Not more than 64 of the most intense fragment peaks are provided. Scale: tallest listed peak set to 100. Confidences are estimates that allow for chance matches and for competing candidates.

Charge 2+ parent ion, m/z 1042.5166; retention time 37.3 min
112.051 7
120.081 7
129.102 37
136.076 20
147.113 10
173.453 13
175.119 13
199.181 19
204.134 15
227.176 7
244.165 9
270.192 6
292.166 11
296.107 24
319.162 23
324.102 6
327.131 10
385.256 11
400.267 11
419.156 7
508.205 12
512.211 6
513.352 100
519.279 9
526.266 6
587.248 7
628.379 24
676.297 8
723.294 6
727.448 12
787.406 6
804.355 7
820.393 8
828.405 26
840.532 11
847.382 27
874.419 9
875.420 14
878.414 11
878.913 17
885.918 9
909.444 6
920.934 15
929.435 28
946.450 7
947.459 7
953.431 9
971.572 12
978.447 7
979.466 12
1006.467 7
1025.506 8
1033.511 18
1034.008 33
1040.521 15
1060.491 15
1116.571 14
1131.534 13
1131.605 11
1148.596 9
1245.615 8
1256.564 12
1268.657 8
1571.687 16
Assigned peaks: y1 (147.113); y2 (244.165); y3 (400.267); y4 (513.352); y5 (628.379); y6 (727.448); y7 (840.532); y8 (971.572); y9 (1131.605); y10 (1268.657); y14++ (828.405); y15++ (885.918); y16++ (929.435); b2 (227.176); b9 (953.431); b14 (1571.687); b16++ (920.934); y1-H2O (129.102); a2 (199.181); parent-H2O++ (1033.511); parent-NH3++ (1034.008); internal LR (270.192)
Peptide: IISDGTDNHC(+57.02)MLVDLRPK 99%
Calculated mass: 2083.0190 Da | Share of listed intensity explained: 49% | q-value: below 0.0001 | Residues whose order the peaks leave open: G5-N8

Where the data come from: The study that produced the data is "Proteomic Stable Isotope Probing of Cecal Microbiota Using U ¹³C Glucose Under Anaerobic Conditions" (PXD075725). Recorded for this sample: organism: mouse cecal microbiota; treatment: 100% U-13C glucose labelling; medium: deoxygenated M9 medium with 0.3 g/L sodium thioglycolate; setting: anaerobic incubation. The enzyme used for digestion was trypsin. Fragmentation was carried out by HCD, with Orbitrap Fusion Lumos as the instrument.